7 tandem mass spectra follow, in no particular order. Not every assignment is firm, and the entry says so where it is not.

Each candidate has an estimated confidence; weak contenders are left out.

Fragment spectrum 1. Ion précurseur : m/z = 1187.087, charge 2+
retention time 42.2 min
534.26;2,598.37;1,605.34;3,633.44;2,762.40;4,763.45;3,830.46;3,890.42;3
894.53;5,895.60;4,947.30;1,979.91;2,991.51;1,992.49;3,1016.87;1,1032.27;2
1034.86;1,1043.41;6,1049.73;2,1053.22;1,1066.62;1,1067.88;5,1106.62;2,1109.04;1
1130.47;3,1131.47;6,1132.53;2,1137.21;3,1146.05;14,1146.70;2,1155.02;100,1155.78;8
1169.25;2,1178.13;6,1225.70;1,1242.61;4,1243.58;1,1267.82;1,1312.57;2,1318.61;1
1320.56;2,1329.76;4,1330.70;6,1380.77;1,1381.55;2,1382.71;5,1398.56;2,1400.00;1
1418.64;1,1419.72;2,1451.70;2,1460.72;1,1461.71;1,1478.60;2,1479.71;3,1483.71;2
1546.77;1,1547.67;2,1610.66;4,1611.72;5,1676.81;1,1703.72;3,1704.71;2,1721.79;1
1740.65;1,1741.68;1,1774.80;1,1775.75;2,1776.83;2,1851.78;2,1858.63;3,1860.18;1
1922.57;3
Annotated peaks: 894.53 = y5 | 1043.41 = y6 | 1130.47 = y7 | 1381.55 = y10 | 1610.66 = y13 | 762.40 = b4 | 890.42 = b6 | 1242.61 = b10 | 1329.76 = b11 | 1478.60 = b12 | 1703.72 = b14 | 1774.80 = b15 | 605.34 = a3 | 1547.67 = a13 | 895.60 = y5 iso1 | 1243.58 = b10 iso1 | 1479.71 = b12 iso1 | 1704.71 = b14 iso1
Assignment: [TMTpro]-SLQEGATGGHSC[Methylthio]PQAM[Oxidation]K[TMTpro] with an M+1 precursor (98%)

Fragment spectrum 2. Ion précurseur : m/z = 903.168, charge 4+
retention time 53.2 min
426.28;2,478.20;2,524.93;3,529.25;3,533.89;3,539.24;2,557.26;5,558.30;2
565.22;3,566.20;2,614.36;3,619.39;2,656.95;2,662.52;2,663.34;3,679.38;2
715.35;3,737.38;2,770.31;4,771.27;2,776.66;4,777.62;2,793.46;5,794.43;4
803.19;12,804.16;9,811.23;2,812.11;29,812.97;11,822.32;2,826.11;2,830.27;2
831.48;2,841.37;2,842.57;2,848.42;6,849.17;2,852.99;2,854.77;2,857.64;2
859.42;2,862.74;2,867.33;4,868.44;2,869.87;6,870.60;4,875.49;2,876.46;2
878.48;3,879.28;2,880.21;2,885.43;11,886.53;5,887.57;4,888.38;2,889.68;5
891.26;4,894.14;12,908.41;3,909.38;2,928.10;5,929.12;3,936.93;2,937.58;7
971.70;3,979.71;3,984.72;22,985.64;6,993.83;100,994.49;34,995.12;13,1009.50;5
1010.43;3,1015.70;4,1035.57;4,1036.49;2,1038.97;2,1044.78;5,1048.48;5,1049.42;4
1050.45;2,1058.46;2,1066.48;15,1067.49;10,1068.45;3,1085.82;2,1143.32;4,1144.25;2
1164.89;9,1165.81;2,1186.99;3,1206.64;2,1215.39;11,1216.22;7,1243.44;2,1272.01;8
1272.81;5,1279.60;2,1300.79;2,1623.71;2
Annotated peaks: 565.22 = y5 | 679.38 = y6 | 793.46 = y7 | 908.41 = y8 | 1009.50 = y9 | 1066.48 = y10 | 812.11 = y16^2+ | 993.83 = b16^2+ | 1143.32 = b19^2+ | 1215.39 = b21^2+ | 1272.01 = b22^2+ | 1048.48 = y10-18 | 984.72 = b16-18^2+ | 803.19 = y16-18^2+ or y16-17^2+ | 909.38 = y8 iso1 | 1010.43 = y9 iso1 | 1067.49 = y10 iso1
Assignment: [TMTpro]-EATPSPISESHSDETIPSDSGIGTDNNSTSDR with an M+2 precursor (98%)

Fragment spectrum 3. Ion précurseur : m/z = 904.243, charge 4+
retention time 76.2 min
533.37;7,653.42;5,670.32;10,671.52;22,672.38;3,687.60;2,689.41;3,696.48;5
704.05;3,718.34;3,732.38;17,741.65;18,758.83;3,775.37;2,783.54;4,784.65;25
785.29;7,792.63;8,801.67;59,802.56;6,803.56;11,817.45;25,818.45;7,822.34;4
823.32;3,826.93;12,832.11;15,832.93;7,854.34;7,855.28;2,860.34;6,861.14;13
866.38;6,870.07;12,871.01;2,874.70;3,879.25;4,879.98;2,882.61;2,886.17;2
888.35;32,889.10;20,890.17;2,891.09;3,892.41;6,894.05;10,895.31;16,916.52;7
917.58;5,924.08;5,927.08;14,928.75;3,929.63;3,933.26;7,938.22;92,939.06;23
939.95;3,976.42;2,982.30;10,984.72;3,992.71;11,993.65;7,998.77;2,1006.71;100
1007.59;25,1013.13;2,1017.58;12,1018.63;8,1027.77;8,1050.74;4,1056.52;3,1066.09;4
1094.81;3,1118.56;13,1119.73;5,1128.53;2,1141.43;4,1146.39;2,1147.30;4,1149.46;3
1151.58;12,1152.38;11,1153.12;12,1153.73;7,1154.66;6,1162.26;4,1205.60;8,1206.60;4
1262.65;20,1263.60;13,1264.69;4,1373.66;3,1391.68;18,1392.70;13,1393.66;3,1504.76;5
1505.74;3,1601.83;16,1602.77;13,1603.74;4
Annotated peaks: 533.37 = y5 | 670.32 = y6 | 817.45 = y7 | 1017.58 = y9 | 1118.56 = y10 | 1205.60 = y11 | 1262.65 = y12 | 1391.68 = y13 | 1504.76 = y14 | 1601.83 = y15 | 801.67 = y15^2+ | 870.07 = y16^2+ | 718.34 = b4 | 832.11 = b12^2+ | 938.22 = b14^2+ | 1006.71 = b15^2+ | 671.52 = b15^3+ | 741.65 = b17^3+ | 784.65 = b18^3+ | 803.56 = b19^3+ | 1373.66 = y13-18 | 792.63 = y15-18^2+ | 861.14 = y16-18^2+ | 888.35 = b13^2+ or y24-18^3+ | 818.45 = y7 iso1 | 1018.63 = y9 iso1 | 1119.73 = y10 iso1 | 1206.60 = y11 iso1 | 1263.60 = y12 iso1 | 1392.70 = y13 iso1 | 1505.74 = y14 iso1 | 1602.77 = y15 iso1
Assignment: [TMTpro]-LNSVQSSERPLFLVHPIEGSTTVFHSLASR with an M+1 precursor (99%)

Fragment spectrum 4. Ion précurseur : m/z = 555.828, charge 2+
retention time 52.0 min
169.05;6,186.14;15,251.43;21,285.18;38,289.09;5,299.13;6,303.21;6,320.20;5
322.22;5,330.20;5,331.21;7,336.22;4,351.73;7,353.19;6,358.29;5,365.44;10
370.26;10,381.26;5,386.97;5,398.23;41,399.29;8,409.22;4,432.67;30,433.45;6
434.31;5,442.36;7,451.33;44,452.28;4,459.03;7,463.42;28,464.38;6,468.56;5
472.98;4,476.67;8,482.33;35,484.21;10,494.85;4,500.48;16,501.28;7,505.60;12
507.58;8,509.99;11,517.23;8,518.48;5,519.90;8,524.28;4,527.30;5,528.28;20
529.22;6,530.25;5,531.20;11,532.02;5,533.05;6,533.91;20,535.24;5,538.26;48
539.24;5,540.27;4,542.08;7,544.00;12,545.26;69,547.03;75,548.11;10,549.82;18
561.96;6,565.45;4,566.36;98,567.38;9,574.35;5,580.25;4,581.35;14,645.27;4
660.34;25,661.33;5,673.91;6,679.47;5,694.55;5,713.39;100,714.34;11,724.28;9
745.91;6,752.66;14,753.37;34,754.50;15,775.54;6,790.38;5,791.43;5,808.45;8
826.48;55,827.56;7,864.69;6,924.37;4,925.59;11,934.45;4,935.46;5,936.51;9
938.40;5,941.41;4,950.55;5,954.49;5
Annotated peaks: 451.33 = y1 | 566.36 = y2 | 713.39 = y3 | 826.48 = y4 | 925.59 = y5 | 463.42 = y5^2+ | 186.14 = b2 | 285.18 = b3 | 398.23 = b4 | 545.26 = b5 | 660.34 = b6 | 808.45 = y4-18 | 169.05 = b2-17 | 381.26 = b4-17 | 528.28 = b5-17 | 370.26 = a4 | 547.03 = precursor-18^2+ | 399.29 = b4 iso1 | 452.28 = y1 iso1 | 529.22 = b5-17 iso1 | 567.38 = y2 iso1 | 661.33 = b6 iso1 | 714.34 = y3 iso1 | 827.56 = y4 iso1
Assignment: GQVLFDK[TMTpro] (99%)

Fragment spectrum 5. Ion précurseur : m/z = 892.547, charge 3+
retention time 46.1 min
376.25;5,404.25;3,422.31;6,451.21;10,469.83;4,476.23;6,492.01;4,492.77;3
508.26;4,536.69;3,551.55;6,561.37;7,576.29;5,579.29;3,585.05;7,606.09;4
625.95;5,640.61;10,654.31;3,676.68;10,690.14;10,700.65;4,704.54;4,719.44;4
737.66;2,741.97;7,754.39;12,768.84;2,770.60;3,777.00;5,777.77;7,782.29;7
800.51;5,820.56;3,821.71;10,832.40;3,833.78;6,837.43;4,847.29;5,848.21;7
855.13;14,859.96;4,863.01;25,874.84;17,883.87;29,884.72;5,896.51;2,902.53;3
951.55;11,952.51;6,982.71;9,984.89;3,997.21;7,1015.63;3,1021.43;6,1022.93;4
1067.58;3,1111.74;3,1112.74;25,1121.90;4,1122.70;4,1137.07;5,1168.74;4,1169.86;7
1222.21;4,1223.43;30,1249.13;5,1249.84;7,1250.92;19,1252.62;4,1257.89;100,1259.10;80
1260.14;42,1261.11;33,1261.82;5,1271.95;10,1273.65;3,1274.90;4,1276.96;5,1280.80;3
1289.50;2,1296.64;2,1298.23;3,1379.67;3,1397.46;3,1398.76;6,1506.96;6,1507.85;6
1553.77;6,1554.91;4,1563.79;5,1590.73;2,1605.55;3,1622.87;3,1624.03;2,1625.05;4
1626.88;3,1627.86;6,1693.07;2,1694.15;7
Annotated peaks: 451.21 = y1 | 883.87 = y2 | 982.71 = y3 | 1111.74 = y4 | 1168.74 = y5 | 863.01 = y10^2+ | 404.25 = b1 | 951.55 = b3 | 1250.92 = b6 | 625.95 = b6^2+ | 690.14 = b7^2+ | 1506.96 = b8 | 754.39 = b8^2+ | 1563.79 = b9 | 1693.07 = b10 | 896.51 = b11^2+ | 1112.74 = b12^2+ | 376.25 = a1 | 884.72 = y2 iso1 | 952.51 = b3 iso1 | 1507.85 = b8 iso1
Assignment: [TMTpro]-VK[TMTpro]DAVEQQGEVK[TMTpro]K[TMTpro] with an M+1 precursor (95%)

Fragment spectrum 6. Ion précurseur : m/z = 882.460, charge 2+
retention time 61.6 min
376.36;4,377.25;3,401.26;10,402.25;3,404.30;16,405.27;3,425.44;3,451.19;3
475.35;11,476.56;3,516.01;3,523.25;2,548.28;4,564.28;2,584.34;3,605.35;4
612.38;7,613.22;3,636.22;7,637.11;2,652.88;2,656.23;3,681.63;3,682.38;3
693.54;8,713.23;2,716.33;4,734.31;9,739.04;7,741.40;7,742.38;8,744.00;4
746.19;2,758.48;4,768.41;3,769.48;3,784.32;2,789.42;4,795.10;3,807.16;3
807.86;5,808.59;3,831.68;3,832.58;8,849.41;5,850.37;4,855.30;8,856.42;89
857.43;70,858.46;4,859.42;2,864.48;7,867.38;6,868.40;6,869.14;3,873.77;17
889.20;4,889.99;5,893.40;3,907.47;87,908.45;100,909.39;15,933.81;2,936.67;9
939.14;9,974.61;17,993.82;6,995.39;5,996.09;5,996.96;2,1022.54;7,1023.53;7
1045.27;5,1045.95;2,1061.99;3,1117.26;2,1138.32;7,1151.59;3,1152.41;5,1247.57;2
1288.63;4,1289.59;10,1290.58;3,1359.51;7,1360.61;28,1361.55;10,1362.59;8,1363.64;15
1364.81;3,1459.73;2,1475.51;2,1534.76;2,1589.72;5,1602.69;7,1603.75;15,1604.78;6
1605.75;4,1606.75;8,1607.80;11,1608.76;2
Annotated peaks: 401.26 = y3 | 907.47 = y7 | 1022.54 = y8 | 1151.59 = y9 | 1288.63 = y10 | 404.30 = b1 | 475.35 = b2 | 612.38 = b3 | 741.40 = b4 | 856.42 = b5 | 1247.57 = b8 | 376.36 = a1 | 584.34 = a3 | 873.77 = precursor-17^2+ | 402.25 = y3 iso1 | 405.27 = b1 iso1 | 613.22 = b3 iso1
Assignment: [TMTpro]-VAHEDPMYDIIR with an M+1 precursor (99%)

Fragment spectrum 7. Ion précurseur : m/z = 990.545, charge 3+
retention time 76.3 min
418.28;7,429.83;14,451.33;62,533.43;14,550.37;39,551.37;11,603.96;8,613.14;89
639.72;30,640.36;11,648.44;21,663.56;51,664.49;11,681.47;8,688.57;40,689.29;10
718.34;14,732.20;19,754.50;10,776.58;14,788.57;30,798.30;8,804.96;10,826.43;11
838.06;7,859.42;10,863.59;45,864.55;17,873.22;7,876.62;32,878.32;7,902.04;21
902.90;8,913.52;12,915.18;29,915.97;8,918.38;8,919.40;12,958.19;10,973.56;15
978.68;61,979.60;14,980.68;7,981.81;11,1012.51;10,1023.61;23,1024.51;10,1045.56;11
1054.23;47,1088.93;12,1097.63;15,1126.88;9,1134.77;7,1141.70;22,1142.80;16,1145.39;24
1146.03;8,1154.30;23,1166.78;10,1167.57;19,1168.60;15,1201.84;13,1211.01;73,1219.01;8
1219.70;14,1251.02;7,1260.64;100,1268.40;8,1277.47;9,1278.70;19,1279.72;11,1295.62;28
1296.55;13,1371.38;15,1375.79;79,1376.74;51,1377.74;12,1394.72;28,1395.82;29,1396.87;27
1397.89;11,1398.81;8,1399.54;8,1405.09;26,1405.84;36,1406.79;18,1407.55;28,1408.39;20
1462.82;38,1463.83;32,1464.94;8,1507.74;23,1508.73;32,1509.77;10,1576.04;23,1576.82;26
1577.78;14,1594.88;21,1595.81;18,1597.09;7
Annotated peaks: -
Assignment: not identified

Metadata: The biological material was derived from Homo sapiens. The sample: strain: neuroblastoma cell line expressing inducible ALK-BirA*; material: cells; extract: streptavidin pull-down of biotinylated proteins. Digestion was done with trypsin. The instrument was Orbitrap Fusion Lumos, and the fragmentation method was CID. The fragment scans are low resolution (about ±0.5 m/z).